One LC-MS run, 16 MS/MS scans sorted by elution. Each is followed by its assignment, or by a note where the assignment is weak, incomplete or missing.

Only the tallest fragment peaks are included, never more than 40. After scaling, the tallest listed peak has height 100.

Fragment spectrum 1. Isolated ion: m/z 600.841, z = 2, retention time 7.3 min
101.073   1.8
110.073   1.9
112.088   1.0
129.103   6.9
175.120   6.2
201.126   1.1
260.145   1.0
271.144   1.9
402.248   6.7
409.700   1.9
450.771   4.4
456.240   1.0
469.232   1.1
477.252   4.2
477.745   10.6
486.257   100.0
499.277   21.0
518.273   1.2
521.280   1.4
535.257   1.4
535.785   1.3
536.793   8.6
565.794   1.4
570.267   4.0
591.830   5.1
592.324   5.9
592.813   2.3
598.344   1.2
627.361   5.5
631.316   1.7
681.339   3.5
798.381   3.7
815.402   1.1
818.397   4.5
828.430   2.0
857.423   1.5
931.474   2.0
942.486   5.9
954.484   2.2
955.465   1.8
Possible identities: no peptide assigned
Measured neutral mass: 1199.667 Da

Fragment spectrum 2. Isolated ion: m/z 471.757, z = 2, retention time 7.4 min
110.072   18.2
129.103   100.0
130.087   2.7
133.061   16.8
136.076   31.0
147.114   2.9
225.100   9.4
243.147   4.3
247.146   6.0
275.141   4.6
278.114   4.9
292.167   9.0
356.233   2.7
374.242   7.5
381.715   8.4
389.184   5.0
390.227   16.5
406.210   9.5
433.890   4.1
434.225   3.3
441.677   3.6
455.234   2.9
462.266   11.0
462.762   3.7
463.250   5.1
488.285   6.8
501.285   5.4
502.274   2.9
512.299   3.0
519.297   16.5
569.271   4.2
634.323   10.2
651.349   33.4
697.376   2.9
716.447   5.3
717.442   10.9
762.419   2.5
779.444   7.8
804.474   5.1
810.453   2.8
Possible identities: none found
Measured neutral mass: 941.499 Da

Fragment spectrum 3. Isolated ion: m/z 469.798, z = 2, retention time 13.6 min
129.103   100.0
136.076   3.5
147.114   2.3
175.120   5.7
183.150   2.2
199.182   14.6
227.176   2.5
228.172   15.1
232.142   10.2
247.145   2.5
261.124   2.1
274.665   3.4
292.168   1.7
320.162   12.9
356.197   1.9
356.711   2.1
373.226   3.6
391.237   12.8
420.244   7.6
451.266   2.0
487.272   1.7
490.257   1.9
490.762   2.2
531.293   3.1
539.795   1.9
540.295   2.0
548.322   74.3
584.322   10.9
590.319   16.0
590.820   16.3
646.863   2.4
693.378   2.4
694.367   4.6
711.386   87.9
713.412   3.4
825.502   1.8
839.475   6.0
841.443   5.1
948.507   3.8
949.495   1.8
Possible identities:
* LIKPGPWK, 85%
* something else, 15%
Molecular formula: C47H75N11O9 | Bonds covered: 5 of 7 | Protein: B12-binding domain protein (DEACI_1029, A0A8S0XAT8) | Measured neutral mass: 937.581 Da
Matched peaks:
y1-H2O: 129.103
y1: 147.114
a2: 199.182
b2: 227.176
y6^2: 356.711
y4: 487.272
y5: 584.322
y7: 825.502
Probably mixed in: VKYPYIR (2+), giving y1 175.120, b2 228.172, b3 391.237, y3 451.266, y4 548.322, y5 711.386

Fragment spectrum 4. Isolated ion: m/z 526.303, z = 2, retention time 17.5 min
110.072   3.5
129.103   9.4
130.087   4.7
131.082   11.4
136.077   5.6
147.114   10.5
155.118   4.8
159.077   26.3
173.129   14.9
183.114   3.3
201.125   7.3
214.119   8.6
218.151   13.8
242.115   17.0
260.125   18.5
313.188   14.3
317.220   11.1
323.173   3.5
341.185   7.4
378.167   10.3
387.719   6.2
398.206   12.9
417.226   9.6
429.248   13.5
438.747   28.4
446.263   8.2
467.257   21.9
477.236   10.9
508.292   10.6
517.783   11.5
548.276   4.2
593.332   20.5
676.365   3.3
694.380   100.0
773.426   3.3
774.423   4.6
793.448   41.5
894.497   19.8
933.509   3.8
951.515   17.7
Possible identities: none found
Measured neutral mass: 1050.591 Da
Part of the spectrum fits: TGTVTFEVAK (2+), giving y1 147.114, b2 159.077, y2 218.151, b3 260.125, y3 317.220, y4 446.263, y5 593.332, y6 694.380, y7 793.448, y8 894.497, y9 951.515

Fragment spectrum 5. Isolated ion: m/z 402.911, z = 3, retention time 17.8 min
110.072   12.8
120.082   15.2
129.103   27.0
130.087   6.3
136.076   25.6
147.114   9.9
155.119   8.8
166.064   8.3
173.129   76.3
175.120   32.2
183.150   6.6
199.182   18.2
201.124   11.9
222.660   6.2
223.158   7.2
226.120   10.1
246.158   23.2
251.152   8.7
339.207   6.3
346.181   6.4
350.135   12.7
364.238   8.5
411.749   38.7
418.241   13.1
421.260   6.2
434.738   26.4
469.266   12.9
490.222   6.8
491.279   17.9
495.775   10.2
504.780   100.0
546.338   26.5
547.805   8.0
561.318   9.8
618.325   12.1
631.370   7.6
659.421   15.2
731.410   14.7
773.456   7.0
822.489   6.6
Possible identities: none found
Measured neutral mass: 1205.711 Da

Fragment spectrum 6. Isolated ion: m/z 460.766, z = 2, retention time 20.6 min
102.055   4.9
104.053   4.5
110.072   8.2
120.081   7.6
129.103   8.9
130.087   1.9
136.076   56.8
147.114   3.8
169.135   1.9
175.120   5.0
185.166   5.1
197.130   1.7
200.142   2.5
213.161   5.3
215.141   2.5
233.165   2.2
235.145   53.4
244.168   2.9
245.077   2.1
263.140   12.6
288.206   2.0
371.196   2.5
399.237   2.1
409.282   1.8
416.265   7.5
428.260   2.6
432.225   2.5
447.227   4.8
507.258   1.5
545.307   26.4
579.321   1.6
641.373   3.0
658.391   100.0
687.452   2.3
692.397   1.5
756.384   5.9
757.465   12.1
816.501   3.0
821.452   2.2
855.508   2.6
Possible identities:
* YVLEQLR, 95%
Molecular formula: C42H69N11O12 | Bonds covered: 6 of 6 | Protein: Benzoyl-CoA reductase subunit B (DEACI_1856, A0A8S0VWT2) | Measured neutral mass: 919.517 Da
Matched peaks:
E immonium: 102.055
Y immonium: 136.076
y1: 175.120
int(VL-CO): 185.166
int(VL): 213.161
a2: 235.145
b2: 263.140
y2: 288.206
int(LEQ): 371.196
y3-NH3: 399.237
y3: 416.265
y4: 545.307
y5-NH3: 641.373
y5: 658.391
y6: 757.465

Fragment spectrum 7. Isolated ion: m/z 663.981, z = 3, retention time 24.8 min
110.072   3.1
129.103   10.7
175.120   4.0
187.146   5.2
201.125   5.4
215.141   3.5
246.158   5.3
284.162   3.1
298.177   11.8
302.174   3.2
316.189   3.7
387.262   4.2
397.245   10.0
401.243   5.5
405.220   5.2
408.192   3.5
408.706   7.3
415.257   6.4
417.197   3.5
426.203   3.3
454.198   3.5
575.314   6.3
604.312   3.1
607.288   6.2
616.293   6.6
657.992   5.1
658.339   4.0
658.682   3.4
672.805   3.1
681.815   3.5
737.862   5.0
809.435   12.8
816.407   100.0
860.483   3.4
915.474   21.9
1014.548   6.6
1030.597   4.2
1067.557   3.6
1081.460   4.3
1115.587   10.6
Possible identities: no reliable match
Measured neutral mass: 1988.921 Da

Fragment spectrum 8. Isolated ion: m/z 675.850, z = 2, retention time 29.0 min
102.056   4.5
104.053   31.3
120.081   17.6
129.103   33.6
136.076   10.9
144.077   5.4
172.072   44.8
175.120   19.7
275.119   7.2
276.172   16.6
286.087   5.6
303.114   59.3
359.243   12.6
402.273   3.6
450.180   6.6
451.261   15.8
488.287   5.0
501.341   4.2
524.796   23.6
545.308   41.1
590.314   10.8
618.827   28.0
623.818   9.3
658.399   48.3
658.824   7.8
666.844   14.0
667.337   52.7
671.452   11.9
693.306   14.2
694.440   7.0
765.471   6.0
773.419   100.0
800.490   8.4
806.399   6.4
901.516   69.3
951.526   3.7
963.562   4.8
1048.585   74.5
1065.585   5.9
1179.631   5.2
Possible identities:
* NSHPDRREIAR, 70%
* something else, 30%
Measured neutral mass: 1349.685 Da
Matched peaks:
E immonium: 102.056
y1: 175.120
y3: 359.243
y4: 488.287
precursor-NH3^2: 667.337
y6: 800.490
Probably mixed in: KPLLGNAAEGNYEAVVALAK (3+), giving y4 402.273, y5 501.341, y7 671.452, b8 765.471, b10 951.526, y9 963.562

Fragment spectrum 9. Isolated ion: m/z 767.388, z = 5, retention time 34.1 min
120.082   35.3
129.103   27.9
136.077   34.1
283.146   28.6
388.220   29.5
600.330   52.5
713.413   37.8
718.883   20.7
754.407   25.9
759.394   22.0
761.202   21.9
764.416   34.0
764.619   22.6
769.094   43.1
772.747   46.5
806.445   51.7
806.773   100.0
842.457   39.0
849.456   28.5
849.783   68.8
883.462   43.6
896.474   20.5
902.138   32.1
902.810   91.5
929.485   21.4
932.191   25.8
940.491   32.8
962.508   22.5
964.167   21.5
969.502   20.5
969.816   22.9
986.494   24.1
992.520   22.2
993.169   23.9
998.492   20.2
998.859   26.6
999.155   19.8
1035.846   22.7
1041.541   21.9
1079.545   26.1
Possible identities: unassigned
Measured neutral mass: 3831.904 Da

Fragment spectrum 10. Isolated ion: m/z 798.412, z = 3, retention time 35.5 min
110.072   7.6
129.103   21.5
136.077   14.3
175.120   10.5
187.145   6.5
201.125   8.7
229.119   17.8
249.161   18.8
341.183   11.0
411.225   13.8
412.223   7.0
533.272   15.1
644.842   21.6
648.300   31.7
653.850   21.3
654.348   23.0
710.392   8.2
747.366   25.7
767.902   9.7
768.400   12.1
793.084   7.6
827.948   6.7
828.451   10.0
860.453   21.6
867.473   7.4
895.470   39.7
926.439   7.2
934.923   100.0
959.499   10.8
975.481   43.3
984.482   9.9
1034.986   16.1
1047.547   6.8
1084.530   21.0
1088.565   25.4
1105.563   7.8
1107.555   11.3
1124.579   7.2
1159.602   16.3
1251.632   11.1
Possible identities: no reliable match
Measured neutral mass: 2392.214 Da
Part of the spectrum fits: YISDRFLPDKAIDLVDEAASR (3+), giving y1 175.120, y5 533.272, y7 747.366, y8 860.453, b7 895.470, y10 1088.565, y11 1159.602

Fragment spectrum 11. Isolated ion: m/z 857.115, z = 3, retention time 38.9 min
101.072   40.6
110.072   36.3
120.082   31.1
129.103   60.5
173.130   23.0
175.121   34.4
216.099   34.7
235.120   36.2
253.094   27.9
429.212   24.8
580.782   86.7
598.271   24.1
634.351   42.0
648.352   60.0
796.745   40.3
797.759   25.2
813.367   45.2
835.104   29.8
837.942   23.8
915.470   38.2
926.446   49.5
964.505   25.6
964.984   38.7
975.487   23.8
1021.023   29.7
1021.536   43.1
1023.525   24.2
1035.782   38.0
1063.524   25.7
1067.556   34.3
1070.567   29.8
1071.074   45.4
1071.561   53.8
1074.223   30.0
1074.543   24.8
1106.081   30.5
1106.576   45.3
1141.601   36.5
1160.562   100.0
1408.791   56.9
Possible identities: no confident match
Measured neutral mass: 2568.323 Da

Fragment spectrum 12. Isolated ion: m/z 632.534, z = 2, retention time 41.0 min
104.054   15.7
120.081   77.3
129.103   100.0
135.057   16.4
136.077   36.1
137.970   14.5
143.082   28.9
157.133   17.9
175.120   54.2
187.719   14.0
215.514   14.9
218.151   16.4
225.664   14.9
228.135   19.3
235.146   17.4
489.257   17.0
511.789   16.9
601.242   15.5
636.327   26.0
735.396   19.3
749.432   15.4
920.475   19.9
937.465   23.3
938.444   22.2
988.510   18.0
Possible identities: none found
Measured neutral mass: 1263.053 Da

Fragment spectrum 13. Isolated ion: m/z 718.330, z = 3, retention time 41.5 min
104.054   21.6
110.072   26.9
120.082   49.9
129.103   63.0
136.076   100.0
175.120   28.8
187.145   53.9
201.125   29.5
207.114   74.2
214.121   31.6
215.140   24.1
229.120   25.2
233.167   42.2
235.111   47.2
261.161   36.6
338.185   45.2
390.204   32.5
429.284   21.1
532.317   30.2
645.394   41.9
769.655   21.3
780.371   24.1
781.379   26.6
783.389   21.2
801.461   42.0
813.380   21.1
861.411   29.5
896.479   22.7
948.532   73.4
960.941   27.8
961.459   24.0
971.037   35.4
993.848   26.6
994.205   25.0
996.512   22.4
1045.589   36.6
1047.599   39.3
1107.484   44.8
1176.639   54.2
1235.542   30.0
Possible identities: none found
Measured neutral mass: 2151.968 Da
Part of the spectrum fits: FIEVFTANQVLR (2+), giving y1 175.120, b2 261.161, b3 390.204, y7 801.461, y8 948.532, y9 1047.599, y10 1176.639

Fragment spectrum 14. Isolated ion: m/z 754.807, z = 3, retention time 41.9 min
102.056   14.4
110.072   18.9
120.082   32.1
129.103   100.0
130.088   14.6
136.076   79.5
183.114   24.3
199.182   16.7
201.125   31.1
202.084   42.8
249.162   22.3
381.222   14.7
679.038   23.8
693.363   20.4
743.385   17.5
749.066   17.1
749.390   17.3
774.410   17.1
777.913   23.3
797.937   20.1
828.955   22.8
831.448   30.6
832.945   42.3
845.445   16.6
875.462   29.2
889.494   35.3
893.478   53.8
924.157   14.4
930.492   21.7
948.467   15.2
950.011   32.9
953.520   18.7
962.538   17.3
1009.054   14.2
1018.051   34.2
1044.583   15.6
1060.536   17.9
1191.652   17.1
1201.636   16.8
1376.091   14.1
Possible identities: not identified
Measured neutral mass: 2261.399 Da

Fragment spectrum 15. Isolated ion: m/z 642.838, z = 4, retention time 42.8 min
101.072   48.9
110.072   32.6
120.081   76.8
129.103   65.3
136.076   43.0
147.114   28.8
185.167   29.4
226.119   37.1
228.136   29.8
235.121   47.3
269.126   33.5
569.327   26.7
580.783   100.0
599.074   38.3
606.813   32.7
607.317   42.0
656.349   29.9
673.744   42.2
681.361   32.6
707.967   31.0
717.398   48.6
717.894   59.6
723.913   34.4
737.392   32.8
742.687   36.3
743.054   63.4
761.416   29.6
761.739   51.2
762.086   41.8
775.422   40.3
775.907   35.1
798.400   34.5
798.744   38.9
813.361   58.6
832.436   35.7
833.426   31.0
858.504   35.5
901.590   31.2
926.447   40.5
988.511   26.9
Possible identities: unassigned
Measured neutral mass: 2567.323 Da

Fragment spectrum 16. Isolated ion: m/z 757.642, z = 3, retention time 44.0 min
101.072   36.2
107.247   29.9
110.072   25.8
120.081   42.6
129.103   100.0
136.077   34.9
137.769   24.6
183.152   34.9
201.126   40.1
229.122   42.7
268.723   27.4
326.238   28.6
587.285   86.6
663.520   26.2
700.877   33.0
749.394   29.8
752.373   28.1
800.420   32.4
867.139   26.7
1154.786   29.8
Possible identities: not identified
Measured neutral mass: 2269.904 Da

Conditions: Sample origin: Acididesulfobacillus acetoxydans. Sample conditions: strain: DSM 29876; material: cells; medium: anoxic basal medium with glycerol and yeast extract; time: mid-exponential phase; treatment: nitrate as electron acceptor (20 mM nitrate). Digestion of the proteins employed trypsin. The fragmentation method was HCD, and the measurements were made on Orbitrap Exploris 480.